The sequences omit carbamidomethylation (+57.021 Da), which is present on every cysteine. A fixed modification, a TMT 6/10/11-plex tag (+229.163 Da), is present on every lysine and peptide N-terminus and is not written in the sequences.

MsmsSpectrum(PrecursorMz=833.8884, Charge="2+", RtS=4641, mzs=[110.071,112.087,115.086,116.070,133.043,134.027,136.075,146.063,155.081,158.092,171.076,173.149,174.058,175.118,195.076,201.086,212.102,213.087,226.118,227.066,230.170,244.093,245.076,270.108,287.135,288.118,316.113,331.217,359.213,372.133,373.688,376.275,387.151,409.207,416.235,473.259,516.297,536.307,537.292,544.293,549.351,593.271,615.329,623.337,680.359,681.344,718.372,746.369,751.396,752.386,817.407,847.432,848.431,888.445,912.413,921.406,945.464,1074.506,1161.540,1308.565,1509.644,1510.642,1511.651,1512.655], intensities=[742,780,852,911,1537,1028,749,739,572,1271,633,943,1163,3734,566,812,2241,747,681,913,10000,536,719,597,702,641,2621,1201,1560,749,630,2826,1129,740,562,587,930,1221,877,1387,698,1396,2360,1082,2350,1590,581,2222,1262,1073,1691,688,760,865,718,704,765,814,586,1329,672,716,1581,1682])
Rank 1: EGGAAMAAGESMAQ[+0.9840]R 0.99
Modified residues: deamidation on Q14
Calculated monoisotopic mass: 1665.7653 Da
Share of listed intensity explained: 45%
Protein: Oligoribonuclease, mitochondrial (REXO2, Q9Y3B8)
Taxon: Homo sapiens
Order not fixed by the main ion series: M12-Q14
Ion assignments: 175.118 [y1 +R] | 593.271 [y5] | 921.406 [y9] | 1308.565 [y14] | 359.213 [b1 +E] | 416.235 [b2 +G] | 473.259 [b3 +G] | 544.293 [b4 +A] | 615.329 [b5 +A] | 746.369 [b6 +M] | 817.407 [b7 +A] | 888.445 [b8 +A] | 945.464 [b9 +G] | 1074.506 [b10 +E] | 1161.540 [b11 +S] | 158.092 [y1-NH3] | 287.135 [y2-NH3] | 331.217 [a1] | 516.297 [a4] | 718.372 [a6] | 112.087 [imm(R-NH3)] | 230.170 [whole tag]

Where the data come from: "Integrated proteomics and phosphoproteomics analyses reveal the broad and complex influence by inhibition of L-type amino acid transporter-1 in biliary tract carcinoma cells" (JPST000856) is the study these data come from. Sample origin: Homo sapiens. Cleaved with trypsin. Acquisition was done on Q Exactive.